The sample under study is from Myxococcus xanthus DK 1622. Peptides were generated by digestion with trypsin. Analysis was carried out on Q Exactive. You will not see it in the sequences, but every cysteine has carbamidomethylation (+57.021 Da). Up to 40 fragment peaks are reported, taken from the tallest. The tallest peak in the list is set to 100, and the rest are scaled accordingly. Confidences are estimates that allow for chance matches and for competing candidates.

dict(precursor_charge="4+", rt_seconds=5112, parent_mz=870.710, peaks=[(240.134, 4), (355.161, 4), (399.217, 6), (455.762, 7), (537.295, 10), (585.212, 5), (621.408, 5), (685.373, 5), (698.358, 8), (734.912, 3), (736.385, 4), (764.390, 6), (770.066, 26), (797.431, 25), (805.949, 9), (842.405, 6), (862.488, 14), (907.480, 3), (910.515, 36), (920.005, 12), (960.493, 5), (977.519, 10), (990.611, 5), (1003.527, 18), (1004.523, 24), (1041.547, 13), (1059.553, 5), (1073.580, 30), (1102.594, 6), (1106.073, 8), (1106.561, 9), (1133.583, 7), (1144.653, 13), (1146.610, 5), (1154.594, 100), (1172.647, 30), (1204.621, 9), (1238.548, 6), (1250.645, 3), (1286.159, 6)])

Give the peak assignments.
1154.59,y21 2+
910.52,b8
1073.58,b9
1172.65,b10
770.07,y21 3+
797.43,b7
862.49,y16 2+
1041.55,y19 2+
1144.65,a10
920.01,y17 2+
977.52,y18 2+
537.30,b9 2+
805.95,y15 2+
1106.07,y20 2+
698.36,b6
455.76,b8 2+
399.22,b7 2+
1059.55,b29 3+
685.37,y12 2+
585.21,internal PEQDD
355.16,internal PEQ
734.91,y13 2+

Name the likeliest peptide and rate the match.
APRPFEVIYVPEQDDLAAVRPSLSETPVVER - confident, 99%